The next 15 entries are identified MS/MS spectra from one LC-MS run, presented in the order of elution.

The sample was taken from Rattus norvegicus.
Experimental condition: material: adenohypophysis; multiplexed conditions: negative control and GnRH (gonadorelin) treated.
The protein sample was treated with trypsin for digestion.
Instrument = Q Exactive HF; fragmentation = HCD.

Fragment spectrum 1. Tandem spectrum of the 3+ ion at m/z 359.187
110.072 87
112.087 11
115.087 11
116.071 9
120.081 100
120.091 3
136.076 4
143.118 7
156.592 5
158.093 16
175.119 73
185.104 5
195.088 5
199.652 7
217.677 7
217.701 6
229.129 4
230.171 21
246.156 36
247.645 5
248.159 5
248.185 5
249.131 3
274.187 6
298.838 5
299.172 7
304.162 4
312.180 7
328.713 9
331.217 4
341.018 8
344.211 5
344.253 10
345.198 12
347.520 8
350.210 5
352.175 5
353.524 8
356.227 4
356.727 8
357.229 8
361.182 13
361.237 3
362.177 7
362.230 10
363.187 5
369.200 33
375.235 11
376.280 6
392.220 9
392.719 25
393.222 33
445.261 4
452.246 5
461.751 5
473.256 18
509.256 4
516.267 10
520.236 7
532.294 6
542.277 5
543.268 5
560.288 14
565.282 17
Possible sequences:
1. [+229.1629]-DQSFGHR - 99%
Elemental formula: C43[13C]4H71N14[15N]O14
Calculated mass: 1074.5409 Da
Cleavages seen: 6 of 6
Protein: Splicing factor, arginine/serine-rich 14 (Predicted) (Sugp2, A6KA71)
Fragment ions:
y1+	175.119
y2+	312.180
y2++	156.592
y3+	369.200
y3++	185.104
y4+	516.267
b1+	345.198
b2+	473.256
b3+	560.288
y1-NH3+	158.093
y3-NH3+	352.175
b3-H2O+	542.277
a2+	445.261
a3+	532.294
int GH	195.088
H immonium	110.072
R-NH3 immonium	112.087
F immonium	120.081
tag ion	230.171

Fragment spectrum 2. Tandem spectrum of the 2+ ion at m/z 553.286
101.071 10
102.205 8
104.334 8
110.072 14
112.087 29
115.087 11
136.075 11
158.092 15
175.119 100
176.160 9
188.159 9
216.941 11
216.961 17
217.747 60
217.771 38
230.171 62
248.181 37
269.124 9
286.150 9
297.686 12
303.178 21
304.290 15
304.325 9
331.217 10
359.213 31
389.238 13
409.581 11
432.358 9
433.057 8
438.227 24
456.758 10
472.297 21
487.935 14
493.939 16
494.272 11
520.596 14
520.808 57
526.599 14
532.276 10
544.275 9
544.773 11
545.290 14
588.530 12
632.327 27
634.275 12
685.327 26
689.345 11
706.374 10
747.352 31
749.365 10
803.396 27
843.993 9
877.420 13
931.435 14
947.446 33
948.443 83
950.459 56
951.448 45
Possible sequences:
1. [+229.1629]-ELC[+57.0215]GNQR - 98%
Elemental formula: C41[13C]4H77N14[15N]O15S
Calculated mass: 1104.5549 Da
Cleavages seen: 6 of 6
Protein: RCG51764, isoform CRA_e (rCG_51764, A6K3C3)
Fragment ions:
y1+	175.119
y2+	303.178
y5+	634.275
y6+	747.352
b1+	359.213
b2+	472.297
b3+	632.327
b4+	689.345
b5+	803.396
b6+	931.435
y1-NH3+	158.092
y2-NH3+	286.150
a1+	331.217
parent-H2O++	544.275
parent-NH3++	544.773
Q immonium	101.071
R-NH3 immonium	112.087
tag ion	230.171

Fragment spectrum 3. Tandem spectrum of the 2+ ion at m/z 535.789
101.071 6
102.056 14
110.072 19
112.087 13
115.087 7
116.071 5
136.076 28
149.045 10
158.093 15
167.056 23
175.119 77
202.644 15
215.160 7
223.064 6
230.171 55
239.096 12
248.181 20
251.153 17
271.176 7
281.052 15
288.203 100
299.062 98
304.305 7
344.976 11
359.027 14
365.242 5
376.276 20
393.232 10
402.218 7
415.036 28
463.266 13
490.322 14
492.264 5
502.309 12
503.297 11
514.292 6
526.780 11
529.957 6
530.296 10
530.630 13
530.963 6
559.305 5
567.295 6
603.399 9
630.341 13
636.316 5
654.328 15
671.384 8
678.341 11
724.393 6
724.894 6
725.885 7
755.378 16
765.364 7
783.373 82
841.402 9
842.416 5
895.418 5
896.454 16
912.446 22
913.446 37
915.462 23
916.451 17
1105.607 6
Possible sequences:
1. [+229.1629]-YSSSEIR - 99%
Elemental formula: C43[13C]4H76N11[15N]O16
Calculated mass: 1069.5607 Da
Cleavages seen: 5 of 6
Protein: Dedicator of cytokinesis 8 (Dock8, A0A8I6A829)
Fragment ions:
y1+	175.119
y2+	288.203
y6+	678.341
b1+	393.232
b3+	567.295
b4+	654.328
b5+	783.373
b6+	896.454
y1-NH3+	158.093
y2-NH3+	271.176
b4-H2O+	636.316
b5-H2O+	765.364
a1+	365.242
a5+	755.378
parent-H2O++	526.780
E immonium	102.056
R-NH3 immonium	112.087
Y immonium	136.076
tag ion	230.171

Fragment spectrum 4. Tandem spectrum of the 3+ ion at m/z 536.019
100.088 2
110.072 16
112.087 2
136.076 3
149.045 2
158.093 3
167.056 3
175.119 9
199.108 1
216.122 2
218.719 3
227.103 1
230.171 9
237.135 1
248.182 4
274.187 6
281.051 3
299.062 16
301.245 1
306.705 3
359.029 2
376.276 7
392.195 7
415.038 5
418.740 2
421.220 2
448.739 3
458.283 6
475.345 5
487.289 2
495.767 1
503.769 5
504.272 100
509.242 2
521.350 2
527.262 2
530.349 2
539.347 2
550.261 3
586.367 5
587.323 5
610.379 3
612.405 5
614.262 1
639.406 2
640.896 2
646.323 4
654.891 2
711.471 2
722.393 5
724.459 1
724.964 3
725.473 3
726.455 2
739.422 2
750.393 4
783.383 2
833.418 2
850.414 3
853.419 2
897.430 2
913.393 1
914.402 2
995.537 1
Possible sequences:
1. [+229.1629]-VHVGPK[+229.1629]PGK[+229.1629] - 90%
Elemental formula: C66[13C]12H131N16[15N]3O16
Calculated mass: 1605.0335 Da
Cleavages seen: 4 of 8
Protein: Arginyl-tRNA--protein transferase 1 (Ate1, A0A8I6AL43)
Fragment ions:
y1+	376.276
y3+	530.349
y6++	521.350
y8++	639.406
a1+	301.245
H immonium	110.072
tag ion	230.171
Apparently also in the isolation window: [+229.1629]-ETGEHLVHVK[+229.1629] [z=3] - y2+ 475.345, y3+ 612.405, b4+ 646.323, y4+ 711.471, b5+ 783.383, b7+ 995.537

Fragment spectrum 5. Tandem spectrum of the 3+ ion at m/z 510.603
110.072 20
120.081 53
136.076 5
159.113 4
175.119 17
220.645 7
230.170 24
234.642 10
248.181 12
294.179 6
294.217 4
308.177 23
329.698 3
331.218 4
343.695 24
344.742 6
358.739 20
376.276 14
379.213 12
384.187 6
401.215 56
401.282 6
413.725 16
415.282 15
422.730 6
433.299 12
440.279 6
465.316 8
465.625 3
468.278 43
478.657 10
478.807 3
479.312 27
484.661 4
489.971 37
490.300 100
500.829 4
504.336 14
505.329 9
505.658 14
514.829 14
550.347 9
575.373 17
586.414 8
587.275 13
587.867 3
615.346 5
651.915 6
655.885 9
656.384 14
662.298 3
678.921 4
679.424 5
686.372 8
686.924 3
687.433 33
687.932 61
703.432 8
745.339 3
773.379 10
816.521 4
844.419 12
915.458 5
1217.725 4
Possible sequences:
1. [+229.1629]-THFAASVADPER - 99%
Elemental formula: C64[13C]4H105N18[15N]O21
Calculated mass: 1528.7837 Da
Cleavages seen: 9 of 11
Protein: Acyl-CoA synthetase short-chain family member 3, mitochondrial (Acss3, A0A0G2K047)
Fragment ions:
y1+	175.119
y3+	401.215
y5+	587.275
y7+	773.379
y8+	844.419
y9+	915.458
b1+	331.218
b2+	468.278
b2++	234.642
b3+	615.346
b3++	308.177
b4++	343.695
b5++	379.213
b6++	422.730
y3-NH3+	384.187
b6-H2O++	413.725
a2+	440.279
H immonium	110.072
F immonium	120.081
tag ion	230.170

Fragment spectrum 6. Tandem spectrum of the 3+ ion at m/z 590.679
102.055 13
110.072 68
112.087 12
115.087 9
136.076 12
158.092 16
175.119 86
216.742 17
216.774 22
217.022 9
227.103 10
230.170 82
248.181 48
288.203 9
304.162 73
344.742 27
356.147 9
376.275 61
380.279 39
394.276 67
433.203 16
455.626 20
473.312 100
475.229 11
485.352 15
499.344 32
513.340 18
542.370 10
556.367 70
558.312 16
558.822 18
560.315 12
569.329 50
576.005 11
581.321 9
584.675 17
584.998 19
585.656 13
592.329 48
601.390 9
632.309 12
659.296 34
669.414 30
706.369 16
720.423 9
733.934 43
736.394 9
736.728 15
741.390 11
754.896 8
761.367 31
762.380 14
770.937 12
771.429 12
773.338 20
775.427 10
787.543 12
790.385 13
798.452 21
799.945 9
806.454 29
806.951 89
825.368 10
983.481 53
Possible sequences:
1. [+229.1629]-TK[+229.1629]VPLNPEEER - 99%
Elemental formula: C72[13C]8H134N18[15N]2O24
Calculated mass: 1769.0089 Da
Cleavages seen: 7 of 10
Protein: RNA-binding protein 34 (Rbm34, Q5M9F1)
Fragment ions:
y1+	175.119
y2+	304.162
y3+	433.203
y5+	659.296
y6+	773.338
y8+	983.481
b2++	344.742
b3+	787.543
b3++	394.276
b5++	499.344
b6++	556.367
b8++	669.414
b9++	733.934
b10++	798.452
y1-NH3+	158.092
parent-H2O+++	584.675
parent-NH3+++	584.998
int PEE	356.147
E immonium	102.055
R-NH3 immonium	112.087
tag ion	230.170

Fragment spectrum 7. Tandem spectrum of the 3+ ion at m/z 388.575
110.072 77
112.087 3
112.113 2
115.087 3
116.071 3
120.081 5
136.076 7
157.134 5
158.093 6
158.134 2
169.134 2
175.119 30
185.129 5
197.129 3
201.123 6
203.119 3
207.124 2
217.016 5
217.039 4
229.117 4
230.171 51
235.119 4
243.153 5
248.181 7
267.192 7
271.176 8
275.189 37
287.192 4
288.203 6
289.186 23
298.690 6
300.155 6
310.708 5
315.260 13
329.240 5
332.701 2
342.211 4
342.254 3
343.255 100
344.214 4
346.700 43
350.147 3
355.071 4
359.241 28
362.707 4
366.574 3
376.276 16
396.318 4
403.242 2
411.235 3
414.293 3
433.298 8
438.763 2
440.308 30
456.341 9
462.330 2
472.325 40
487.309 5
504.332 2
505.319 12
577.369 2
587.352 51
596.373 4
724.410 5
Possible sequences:
1. [+229.1629]-IPHDIAIR - 99%
Elemental formula: C50[13C]4H91N14[15N]O13
Calculated mass: 1162.7025 Da
Cleavages seen: 7 of 7
Protein: Leucine-rich repeats and immunoglobulin-like domains 1 (Lrig1, M0RB60)
Fragment ions:
y1+	175.119
y2+	288.203
y3+	359.241
y4+	472.325
y5+	587.352
y6+	724.410
y6++	362.707
y7++	411.235
b1+	343.255
b2+	440.308
b3+	577.369
b3++	289.186
b4++	346.700
b5++	403.242
b6++	438.763
y1-NH3+	158.093
y2-NH3+	271.176
y3-NH3+	342.211
a1+	315.260
int IA-CO	157.134
int IA	185.129
int DI-CO	201.123
int PH-CO	207.124
int DI	229.117
int PH	235.119
int DIA	300.155
int PHD	350.147
H immonium	110.072
R-NH3 immonium	112.087
tag ion	230.171

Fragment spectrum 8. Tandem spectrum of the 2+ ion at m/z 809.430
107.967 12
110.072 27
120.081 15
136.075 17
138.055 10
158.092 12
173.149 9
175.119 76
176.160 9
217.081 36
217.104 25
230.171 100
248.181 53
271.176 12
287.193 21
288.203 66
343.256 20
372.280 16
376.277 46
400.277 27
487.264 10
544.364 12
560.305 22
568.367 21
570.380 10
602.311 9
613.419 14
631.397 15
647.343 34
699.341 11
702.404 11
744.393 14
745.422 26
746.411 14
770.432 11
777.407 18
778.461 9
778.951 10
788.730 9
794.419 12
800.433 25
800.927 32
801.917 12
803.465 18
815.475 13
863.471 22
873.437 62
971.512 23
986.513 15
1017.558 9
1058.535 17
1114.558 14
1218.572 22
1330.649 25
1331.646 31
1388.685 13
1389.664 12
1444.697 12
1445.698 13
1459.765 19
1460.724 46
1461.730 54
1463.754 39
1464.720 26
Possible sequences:
1. [+229.1629]-GLC[+57.0215]SPELQSEIR - 99%
Elemental formula: C65[13C]4H117N18[15N]O23S
Calculated mass: 1616.8395 Da
Cleavages seen: 10 of 11
Protein: KH and NYN domain containing (Khnyn, A0ABK0LZS8)
Fragment ions:
y1+	175.119
y2+	288.203
y6+	745.422
y8+	971.512
y9+	1058.535
y10+	1218.572
y11+	1331.646
b1+	287.193
b2+	400.277
b3+	560.305
b4+	647.343
b5+	744.393
b6+	873.437
b7+	986.513
b8+	1114.558
b10+	1330.649
y1-NH3+	158.092
y2-NH3+	271.176
a2+	372.280
parent-H2O++	800.433
parent-NH3++	800.927
int SE	217.081
tag ion	230.171

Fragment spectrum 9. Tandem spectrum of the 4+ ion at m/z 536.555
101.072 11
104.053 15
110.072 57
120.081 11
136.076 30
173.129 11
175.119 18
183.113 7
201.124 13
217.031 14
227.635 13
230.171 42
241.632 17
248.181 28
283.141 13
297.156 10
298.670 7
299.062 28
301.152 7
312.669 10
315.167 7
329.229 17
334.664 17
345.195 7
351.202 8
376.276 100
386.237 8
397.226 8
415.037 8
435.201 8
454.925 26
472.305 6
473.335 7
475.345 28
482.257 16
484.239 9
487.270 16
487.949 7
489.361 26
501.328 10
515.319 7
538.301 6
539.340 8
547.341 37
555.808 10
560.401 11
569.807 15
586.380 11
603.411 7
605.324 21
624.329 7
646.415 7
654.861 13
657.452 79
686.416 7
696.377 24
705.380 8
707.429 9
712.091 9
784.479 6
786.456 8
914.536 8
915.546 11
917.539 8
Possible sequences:
1. [+229.1629]-ASLLSNEGHAVTMQVK[+229.1629] - 99%
Elemental formula: C87[13C]8H161N23[15N]2O28S
Calculated mass: 2142.1873 Da
Cleavages seen: 8 of 15
Fragment ions:
y1+	376.276
y2+	475.345
y3+	603.411
b3+	501.328
b9++	569.807
b10++	605.324
b11++	654.861
b12++	705.380
y3-NH3+	586.380
y6-NH3+	917.539
b12-H2O++	696.377
a3+	473.335
int LSN-H2O	297.156
int LSN	315.167
Q immonium	101.072
M immonium	104.053
H immonium	110.072
tag ion	230.171

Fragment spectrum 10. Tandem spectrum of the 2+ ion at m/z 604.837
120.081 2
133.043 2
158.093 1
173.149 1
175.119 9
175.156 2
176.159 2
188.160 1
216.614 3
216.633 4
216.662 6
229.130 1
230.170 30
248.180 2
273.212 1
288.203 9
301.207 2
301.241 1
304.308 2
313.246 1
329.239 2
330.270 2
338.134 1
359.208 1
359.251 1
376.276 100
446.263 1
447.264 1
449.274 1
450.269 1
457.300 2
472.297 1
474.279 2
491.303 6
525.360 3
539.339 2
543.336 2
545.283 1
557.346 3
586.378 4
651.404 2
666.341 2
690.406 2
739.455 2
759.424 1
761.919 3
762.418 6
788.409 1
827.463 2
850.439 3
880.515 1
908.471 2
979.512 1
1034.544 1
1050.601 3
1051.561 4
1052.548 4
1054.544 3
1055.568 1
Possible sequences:
1. [+229.1629]-AIEFC[+57.0215]IAR - 90%
Elemental formula: C51[13C]4H90N13[15N]O14S
Calculated mass: 1207.6586 Da
Cleavages seen: 5 of 7
Protein: Tripeptidyl-peptidase 2 (Tpp2, Q64560)
Fragment ions:
y1+	175.119
y5+	666.341
y7+	908.471
b1+	301.207
b3+	543.336
b4+	690.406
b5+	850.439
y1-NH3+	158.093
y2-NH3+	229.130
a1+	273.212
F immonium	120.081
C(cam) immonium	133.043
tag ion	230.170

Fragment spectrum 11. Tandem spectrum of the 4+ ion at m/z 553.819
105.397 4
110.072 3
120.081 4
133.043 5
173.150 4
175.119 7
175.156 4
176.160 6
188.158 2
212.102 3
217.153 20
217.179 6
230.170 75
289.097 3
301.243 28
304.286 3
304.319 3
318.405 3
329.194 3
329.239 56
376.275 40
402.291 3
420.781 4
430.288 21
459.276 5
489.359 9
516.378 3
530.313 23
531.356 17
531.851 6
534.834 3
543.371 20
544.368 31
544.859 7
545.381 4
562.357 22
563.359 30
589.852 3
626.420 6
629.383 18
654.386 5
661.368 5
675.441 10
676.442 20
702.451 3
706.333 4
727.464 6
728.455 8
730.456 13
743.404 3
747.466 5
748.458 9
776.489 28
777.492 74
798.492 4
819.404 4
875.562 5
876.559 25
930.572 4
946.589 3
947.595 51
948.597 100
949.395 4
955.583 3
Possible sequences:
1. [+229.1629]-TQAVVC[+57.0215]QQLDLTHLK[+229.1629] - 90%
Elemental formula: C91[13C]8H168N24[15N]2O28S
Calculated mass: 2211.2451 Da
Cleavages seen: 11 of 14
Protein: ATP-binding cassette sub-family E member 1 (Abce1, A6IYH8)
Fragment ions:
y1+	376.275
y2+	489.359
y3+	626.420
y4+	727.464
y5++	420.781
y6+	955.583
y7++	534.834
b2+	459.276
b3+	530.313
b4+	629.383
b5+	728.455
y8-H2O++	589.852
y9-NH3++	654.386
H immonium	110.072
C(cam) immonium	133.043
tag ion	230.170

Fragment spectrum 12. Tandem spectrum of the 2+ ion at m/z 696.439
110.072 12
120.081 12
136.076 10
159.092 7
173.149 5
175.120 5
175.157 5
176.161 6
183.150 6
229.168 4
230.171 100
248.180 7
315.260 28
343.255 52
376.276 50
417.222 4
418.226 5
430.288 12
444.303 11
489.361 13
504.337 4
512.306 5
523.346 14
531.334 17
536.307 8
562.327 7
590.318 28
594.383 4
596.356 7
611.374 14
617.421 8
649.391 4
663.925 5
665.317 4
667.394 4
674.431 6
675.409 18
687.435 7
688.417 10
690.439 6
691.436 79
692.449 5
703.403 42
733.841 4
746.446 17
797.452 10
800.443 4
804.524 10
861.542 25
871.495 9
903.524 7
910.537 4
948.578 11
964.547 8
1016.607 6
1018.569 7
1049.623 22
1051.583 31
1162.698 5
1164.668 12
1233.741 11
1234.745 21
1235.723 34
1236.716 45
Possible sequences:
1. [+229.1629]-ITSPFQLK[+229.1629] - 99%
Elemental formula: C60[13C]8H112N12[15N]2O16
Calculated mass: 1390.8590 Da
Cleavages seen: 6 of 7
Protein: SWI/SNF related, matrix associated, actin dependent regulator of chromatin, subfamily a, member 1 (Smarca1, A0A8I5YCJ3)
Fragment ions:
y1+	376.276
y2+	489.361
y3+	617.421
y5+	861.542
y6+	948.578
y7+	1049.623
b1+	343.255
b2+	444.303
b3+	531.334
b6+	903.524
b7+	1016.607
a1+	315.260
parent-H2O++	687.435
F immonium	120.081
tag ion	230.171
Apparently also in the isolation window: [+229.1629]-LSC[+57.0215]LPAFK[+229.1629] [z=2] - b2+ 430.288, y2+ 523.346, b3+ 590.318, y3+ 594.383, y4+ 691.436, b4+ 703.403, y5+ 804.524, b6+ 871.495, y6+ 964.547, b7+ 1018.569, y7+ 1051.583

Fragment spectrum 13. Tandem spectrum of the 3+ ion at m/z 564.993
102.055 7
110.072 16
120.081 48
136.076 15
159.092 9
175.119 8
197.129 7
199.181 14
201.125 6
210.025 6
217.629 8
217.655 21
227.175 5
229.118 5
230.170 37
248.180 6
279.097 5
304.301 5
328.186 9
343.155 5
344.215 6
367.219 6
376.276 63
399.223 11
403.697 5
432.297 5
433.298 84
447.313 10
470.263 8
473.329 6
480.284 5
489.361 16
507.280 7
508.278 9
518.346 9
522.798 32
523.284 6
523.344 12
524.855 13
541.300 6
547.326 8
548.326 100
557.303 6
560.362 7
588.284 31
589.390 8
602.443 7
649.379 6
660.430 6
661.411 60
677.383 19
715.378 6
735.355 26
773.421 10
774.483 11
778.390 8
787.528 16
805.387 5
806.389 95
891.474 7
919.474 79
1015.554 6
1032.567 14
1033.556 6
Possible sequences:
1. [+229.1629]-ENDFALIIDGK[+229.1629] - 99%
Elemental formula: C71[13C]8H127N15[15N]2O23
Calculated mass: 1691.9500 Da
Cleavages seen: 8 of 10
Protein: Phospholipid-transporting ATPase (Atp8a1, A6JDA0)
Fragment ions:
y1+	376.276
y2+	433.298
y3+	548.326
y4+	661.411
b3+	588.284
b4+	735.355
b5+	806.389
b6+	919.474
b7+	1032.567
a5+	778.390
a6+	891.474
int LI-CO	199.181
int ID-CO	201.125
int LI	227.175
int ID	229.118
int IIDG	399.223
E immonium	102.055
F immonium	120.081
tag ion	230.170

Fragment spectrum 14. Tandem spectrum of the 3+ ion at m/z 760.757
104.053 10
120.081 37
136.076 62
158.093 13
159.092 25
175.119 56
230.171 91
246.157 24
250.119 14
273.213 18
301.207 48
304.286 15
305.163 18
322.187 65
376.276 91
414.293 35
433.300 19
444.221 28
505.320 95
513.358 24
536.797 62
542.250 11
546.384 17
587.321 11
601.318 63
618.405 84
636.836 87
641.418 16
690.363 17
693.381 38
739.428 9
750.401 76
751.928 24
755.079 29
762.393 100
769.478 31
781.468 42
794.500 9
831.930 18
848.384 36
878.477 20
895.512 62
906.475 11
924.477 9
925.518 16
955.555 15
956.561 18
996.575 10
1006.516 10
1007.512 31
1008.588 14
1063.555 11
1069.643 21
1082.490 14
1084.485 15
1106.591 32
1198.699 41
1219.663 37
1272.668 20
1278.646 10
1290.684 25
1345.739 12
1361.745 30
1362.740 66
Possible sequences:
1. [+229.1629]-RLPVMMDEALNYLEK[+229.1629] - 99%
Elemental formula: C96[13C]8H172N22[15N]2O28S2
Calculated mass: 2279.2423 Da
Cleavages seen: 8 of 14
Protein: Dolichyl-phosphate beta-glucosyltransferase (Alg5, A6JVD5)
Fragment ions:
y1+	376.276
y2+	505.320
y3+	618.405
y4+	781.468
y5+	895.512
y6+	1008.588
b7++	536.797
b8++	601.318
b9+	1272.668
b9++	636.836
b10++	693.381
b11++	750.401
b12++	831.930
y5-NH3+	878.477
parent-NH3+++	755.079
M immonium	104.053
Y immonium	136.076
tag ion	230.171

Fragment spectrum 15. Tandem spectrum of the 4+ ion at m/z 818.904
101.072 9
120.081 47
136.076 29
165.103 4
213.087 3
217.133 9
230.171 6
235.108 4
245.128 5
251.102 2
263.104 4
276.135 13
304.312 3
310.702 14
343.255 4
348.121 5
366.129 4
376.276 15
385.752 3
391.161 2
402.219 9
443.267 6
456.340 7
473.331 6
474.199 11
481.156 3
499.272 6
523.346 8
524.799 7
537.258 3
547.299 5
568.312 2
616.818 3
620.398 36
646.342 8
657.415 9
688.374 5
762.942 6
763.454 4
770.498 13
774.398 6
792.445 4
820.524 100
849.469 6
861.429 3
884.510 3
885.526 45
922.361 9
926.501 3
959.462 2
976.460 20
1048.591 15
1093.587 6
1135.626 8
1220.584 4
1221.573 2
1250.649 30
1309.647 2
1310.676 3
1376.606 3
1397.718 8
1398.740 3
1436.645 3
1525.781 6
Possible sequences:
1. [+229.1629]-GDPFQSDPFSEQQTAVTDPFGGDPFK[+229.1629] - 99%
Elemental formula: C142[13C]8H216N32[15N]2O48
Calculated mass: 3271.5715 Da
Cleavages seen: 15 of 25
Protein: Epidermal growth factor receptor substrate 15-like 1 (Eps15l1, A0A8I6A726)
Fragment ions:
y1+	376.276
y2+	523.346
y3+	620.398
y3++	310.702
y5+	792.445
y6+	849.469
y8+	1093.587
y8++	547.299
y10+	1309.647
b2+	402.219
b3+	499.272
b4+	646.342
b5+	774.398
b6+	861.429
b7+	976.460
b9+	1220.584
b11+	1436.645
int PFGGD	474.199
Q immonium	101.072
F immonium	120.081
tag ion	230.171